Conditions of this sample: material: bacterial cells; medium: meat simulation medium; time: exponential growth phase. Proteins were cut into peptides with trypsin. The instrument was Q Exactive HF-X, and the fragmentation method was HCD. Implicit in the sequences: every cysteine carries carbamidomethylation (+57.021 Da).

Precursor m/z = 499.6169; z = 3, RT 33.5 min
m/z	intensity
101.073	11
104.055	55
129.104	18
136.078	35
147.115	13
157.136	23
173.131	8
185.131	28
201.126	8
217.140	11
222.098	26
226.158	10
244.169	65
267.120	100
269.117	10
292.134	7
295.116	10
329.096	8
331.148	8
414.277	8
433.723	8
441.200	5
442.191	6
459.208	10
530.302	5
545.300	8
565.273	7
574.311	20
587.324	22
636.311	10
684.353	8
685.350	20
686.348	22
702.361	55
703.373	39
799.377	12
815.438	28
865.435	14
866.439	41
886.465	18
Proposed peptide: MIDHTLLKPEATK
Chance of being right: 60%
Also possible: none close
Neutral mass: 1495.829 Da
Marked peaks: imm M = 104.055; y1 = 147.115; a2 = 217.140; y5 = 545.300